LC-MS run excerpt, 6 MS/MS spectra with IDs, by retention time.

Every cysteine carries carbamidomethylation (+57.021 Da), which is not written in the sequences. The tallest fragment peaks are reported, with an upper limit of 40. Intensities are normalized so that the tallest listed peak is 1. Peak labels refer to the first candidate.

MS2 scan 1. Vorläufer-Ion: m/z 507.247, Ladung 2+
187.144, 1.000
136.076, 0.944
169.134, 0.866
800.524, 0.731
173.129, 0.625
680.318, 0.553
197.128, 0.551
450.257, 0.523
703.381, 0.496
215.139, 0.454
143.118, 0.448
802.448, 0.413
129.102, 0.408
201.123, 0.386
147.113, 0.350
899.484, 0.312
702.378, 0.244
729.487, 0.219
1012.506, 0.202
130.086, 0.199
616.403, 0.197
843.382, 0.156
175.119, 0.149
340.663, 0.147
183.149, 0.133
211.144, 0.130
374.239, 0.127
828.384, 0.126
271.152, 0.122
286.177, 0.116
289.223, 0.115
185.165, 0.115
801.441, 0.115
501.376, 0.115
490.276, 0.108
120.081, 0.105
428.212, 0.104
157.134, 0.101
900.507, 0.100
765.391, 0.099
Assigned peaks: 175.119 -> y1 +R | 680.318 -> y5 | 340.663 -> y5++ | 843.382 -> y6 +Y | 143.118 -> a2 | 136.076 -> Imm-Y
Assignment: GIYPNMYR
P(correct): 90%
PTMs: none; Elemental formula: C46H68N12O12S; Bond coverage: 3 of 7; Precursor neutral mass: 1012.479 Da

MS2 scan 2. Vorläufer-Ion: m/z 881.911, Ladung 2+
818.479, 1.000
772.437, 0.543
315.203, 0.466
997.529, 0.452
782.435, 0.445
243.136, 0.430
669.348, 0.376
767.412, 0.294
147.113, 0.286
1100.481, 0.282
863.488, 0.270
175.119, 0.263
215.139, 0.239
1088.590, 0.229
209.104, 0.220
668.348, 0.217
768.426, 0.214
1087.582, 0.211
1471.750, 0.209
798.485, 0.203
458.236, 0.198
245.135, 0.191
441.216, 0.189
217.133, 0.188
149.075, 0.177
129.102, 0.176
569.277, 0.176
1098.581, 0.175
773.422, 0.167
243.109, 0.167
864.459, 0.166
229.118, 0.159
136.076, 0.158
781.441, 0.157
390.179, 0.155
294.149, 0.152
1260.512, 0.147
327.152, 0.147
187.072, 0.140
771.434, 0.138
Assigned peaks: 147.113 -> y1 +K | 771.434 -> y8 | 997.529 -> y10 +PE | 1098.581 -> y11 +T | 1471.750 -> y14 +PFE | 1260.512 -> b11 | 129.102 -> y1-H2O
Assignment: MCPFETPEGPNSGLVK
P(correct): 90%
PTMs: only the fixed ones; Elemental formula: C76H119N19O25S2; Bond coverage: 6 of 15; Precursor neutral mass: 1761.807 Da

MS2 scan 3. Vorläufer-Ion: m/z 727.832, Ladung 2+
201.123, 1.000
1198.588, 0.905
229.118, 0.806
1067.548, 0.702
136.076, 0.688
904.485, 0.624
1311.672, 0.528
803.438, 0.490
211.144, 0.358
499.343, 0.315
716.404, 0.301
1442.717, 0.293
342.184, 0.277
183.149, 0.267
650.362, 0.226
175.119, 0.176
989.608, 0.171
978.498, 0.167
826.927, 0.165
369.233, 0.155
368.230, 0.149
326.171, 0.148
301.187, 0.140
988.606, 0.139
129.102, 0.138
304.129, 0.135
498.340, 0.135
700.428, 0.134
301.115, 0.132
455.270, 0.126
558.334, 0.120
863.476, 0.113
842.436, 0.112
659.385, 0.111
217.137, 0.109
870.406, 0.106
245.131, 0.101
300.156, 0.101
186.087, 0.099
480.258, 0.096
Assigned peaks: 175.119 -> y1 +R | 480.258 -> y4 +TFG | 650.362 -> y6 +GI | 863.476 -> y8 +NV | 978.498 -> y9 +D
Assignment: M[+15.9949]DDVDNVGITFGR
P(correct): 90%
PTMs: oxidation on M1; Elemental formula: C60H95N17O23S; Bond coverage: 5 of 12; Precursor neutral mass: 1453.649 Da

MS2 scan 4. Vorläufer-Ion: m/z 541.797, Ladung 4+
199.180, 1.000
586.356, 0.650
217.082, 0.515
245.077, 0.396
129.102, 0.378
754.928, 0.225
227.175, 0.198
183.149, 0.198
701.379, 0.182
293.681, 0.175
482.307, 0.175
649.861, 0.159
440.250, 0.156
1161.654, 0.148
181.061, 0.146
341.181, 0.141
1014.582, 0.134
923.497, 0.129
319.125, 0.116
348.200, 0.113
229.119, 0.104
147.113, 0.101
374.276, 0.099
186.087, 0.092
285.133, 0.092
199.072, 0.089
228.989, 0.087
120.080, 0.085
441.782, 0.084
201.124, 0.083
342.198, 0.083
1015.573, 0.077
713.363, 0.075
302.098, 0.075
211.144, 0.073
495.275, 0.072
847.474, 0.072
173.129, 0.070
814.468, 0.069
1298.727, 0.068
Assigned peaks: 147.113 -> y1 +K | 374.276 -> y3 +KV | 586.356 -> y5 +PD | 293.681 -> y5++ | 701.379 -> y6 +D | 814.468 -> y7 +I | 1014.582 -> y9 +SL | 1161.654 -> y10 +F | 1298.727 -> y11 +H | 649.861 -> y11++ | 754.928 -> y13++ +PI | 847.474 -> y15++ +GQ | 227.175 -> b2 +LI | 342.198 -> b3 +D | 129.102 -> y1-H2O | 199.180 -> a2 | 173.129 -> internal-SL-CO | 183.149 -> internal-PI-CO | 186.087 -> internal-GQ | 201.124 -> internal-SL | 211.144 -> internal-PI | 217.082 -> internal-DE-CO | 229.119 -> internal-ID | 245.077 -> internal-DE | 285.133 -> internal-HF | 302.098 -> internal-DEG | 341.181 -> internal-PDK | 348.200 -> internal-PIH | 440.250 -> internal-PDKV | 495.275 -> internal-PIHF | 120.080 -> Imm-F
Assignment: LIDEGQPIHFSLIDPDKVK
P(correct): 99%
PTMs: none; Elemental formula: C99H158N24O30; Bond coverage: 12 of 18; Precursor neutral mass: 2163.159 Da

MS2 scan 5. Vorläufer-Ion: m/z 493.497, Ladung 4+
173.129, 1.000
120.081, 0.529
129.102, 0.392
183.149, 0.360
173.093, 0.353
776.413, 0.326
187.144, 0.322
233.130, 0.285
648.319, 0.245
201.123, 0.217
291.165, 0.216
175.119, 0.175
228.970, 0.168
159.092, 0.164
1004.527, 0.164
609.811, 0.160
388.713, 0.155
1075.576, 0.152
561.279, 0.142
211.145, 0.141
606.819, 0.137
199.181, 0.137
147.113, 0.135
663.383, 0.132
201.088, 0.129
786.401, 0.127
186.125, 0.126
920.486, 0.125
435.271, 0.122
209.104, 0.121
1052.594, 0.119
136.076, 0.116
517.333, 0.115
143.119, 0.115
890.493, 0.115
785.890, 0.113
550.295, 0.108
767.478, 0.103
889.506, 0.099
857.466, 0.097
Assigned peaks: 175.119 -> y1 +R | 435.271 -> y3 +FI | 550.295 -> y4 +D | 663.383 -> y5 +L | 857.466 -> y7 +GH | 1004.527 -> y8 +F | 1075.576 -> y9 +A | 606.819 -> y10++ +H | 785.890 -> y14++ | 201.123 -> b2 +SI | 173.129 -> a2 | 120.081 -> Imm-F
Assignment: SIAEGETAHAFGHLDFIR
P(correct): 99%
PTMs: none; Elemental formula: C88H131N25O27; Bond coverage: 10 of 17; Precursor neutral mass: 1969.959 Da

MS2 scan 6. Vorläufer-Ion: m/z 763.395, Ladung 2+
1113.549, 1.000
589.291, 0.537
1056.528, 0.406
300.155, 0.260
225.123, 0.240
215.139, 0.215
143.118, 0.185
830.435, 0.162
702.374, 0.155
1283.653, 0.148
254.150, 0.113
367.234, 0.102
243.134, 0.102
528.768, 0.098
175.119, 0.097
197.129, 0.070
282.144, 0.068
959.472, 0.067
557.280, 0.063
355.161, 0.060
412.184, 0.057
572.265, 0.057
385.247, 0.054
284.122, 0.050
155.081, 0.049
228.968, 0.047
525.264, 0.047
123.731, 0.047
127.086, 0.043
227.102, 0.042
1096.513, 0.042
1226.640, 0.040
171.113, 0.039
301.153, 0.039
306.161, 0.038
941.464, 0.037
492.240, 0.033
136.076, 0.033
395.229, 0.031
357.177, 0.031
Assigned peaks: 175.119 -> y1 +R | 306.161 -> y2 +M | 492.240 -> y3 +W | 589.291 -> y4 +P | 702.374 -> y5 +L | 830.435 -> y6 +Q | 959.472 -> y7 +E | 1056.528 -> y8 +P | 528.768 -> y8++ | 1113.549 -> y9 +G | 557.280 -> y9++ | 1226.640 -> y10 +I | 1283.653 -> y11 +G | 243.134 -> b2 +EL | 300.155 -> b3 +G | 572.265 -> y4-NH3 | 941.464 -> y7-H2O | 1096.513 -> y9-NH3 | 225.123 -> b2-H2O | 282.144 -> b3-H2O | 395.229 -> b4-H2O | 215.139 -> a2 | 127.086 -> internal-GP-CO | 143.118 -> internal-LG-CO | 155.081 -> internal-GP | 171.113 -> internal-LG | 227.102 -> internal-PE | 284.122 -> internal-GPE | 355.161 -> internal-PEQ | 412.184 -> internal-GPEQ
Assignment: ELGIGPEQLPWMR
P(correct): 99%
PTMs: none; Elemental formula: C69H108N18O19S; Bond coverage: 11 of 12; Precursor neutral mass: 1524.775 Da

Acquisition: Enzymatic digestion was performed using trypsin. The fragmentation method was HCD, and the measurements were made on Orbitrap Exploris 480.